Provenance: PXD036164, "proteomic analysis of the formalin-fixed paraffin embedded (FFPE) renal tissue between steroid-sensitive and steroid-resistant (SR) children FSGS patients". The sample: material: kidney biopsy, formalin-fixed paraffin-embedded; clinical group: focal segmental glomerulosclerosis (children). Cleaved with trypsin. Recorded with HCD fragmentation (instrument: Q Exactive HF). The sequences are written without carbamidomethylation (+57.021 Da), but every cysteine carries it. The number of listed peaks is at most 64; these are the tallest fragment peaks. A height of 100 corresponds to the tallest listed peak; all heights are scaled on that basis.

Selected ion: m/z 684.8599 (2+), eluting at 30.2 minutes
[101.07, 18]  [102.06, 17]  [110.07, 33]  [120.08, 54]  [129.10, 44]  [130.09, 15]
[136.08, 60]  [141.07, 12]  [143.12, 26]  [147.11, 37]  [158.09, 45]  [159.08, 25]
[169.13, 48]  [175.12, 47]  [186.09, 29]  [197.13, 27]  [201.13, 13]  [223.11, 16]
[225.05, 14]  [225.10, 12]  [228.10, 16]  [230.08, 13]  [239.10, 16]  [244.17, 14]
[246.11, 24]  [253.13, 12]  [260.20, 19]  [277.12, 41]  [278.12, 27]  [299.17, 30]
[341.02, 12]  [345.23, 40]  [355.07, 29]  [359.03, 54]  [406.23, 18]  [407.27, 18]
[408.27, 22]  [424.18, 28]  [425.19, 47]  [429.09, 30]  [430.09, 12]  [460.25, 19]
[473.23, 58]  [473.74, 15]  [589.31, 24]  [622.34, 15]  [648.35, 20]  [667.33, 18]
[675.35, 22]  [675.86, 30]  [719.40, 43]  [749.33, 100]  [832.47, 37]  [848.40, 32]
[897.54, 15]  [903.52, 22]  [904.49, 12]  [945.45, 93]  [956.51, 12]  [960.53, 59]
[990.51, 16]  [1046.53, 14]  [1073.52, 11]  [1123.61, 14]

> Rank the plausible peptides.
TGSYGALAEITASK
Match probability: 99%

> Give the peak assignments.
147.11 y1, 406.23 y4, 648.35 y6, 719.40 y7, 832.47 y8, 903.52 y9, 960.53 y10, 1123.61 y11, 159.08 b2, 246.11 b3, 129.10 y1-H2O, 130.09 y1-NH3, 141.07 b2-H2O, 228.10 b3-H2O, 945.45 b10-H2O, 1046.53 b11-H2O, 675.86 precursor-H2O++, 102.06 imm E, 136.08 imm Y
Another precursor seems to contribute: NALVSHLDGTTPVCEDIGR [z=3] - 175.12 y1, 186.09 b2, 299.17 b3, 460.25 y4, 622.34 b6, 749.33 y6